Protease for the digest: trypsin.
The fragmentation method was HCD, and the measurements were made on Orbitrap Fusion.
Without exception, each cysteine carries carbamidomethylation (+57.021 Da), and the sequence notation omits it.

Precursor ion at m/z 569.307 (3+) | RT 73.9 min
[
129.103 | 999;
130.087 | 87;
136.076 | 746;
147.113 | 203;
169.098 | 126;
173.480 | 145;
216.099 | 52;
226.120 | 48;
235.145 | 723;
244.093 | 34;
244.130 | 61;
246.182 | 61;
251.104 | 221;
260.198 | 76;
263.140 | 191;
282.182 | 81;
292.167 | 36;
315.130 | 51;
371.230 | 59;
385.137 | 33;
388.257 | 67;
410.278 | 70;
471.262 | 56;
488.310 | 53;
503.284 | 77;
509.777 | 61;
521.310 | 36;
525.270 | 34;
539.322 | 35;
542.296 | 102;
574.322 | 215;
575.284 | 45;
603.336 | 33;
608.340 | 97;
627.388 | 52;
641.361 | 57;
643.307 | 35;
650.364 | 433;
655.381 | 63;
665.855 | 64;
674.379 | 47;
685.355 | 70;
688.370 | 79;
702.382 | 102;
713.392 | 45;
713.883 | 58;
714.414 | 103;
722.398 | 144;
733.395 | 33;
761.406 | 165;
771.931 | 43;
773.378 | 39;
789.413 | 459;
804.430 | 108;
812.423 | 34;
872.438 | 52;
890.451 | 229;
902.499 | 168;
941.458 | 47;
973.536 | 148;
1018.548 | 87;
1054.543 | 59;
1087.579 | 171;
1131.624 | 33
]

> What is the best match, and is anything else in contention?
DYKPAIKESADELVK
Estimated confidence: secure

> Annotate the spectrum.
129.10 y1-18
136.08 imm. Y
650.36 y12(2+)
890.45 y8
251.10 a2
147.11 y1
761.41 y7
714.41 y13(2+)
130.09 y1-17
1018.55 y9
282.18 PAI internal
688.37 b6
410.28 KPAI internal
246.18 y2
509.78 y9(2+)
371.23 IKE internal
641.36 y12-18(2+)
488.31 y4
872.44 y8-18
674.38 y6
575.28 b5
539.32 PAIKE internal
1131.62 y10
603.34 y5
Likely co-fragmented peptide: YVLDKNALSQADQLK (3+), giving y2 260.20, b2 263.14, y3 388.26, y4 503.28, y5 574.32, y6 702.38, b6 733.40, y7 789.41, b7 804.43, y8 902.50, y9 973.54, y10 1087.58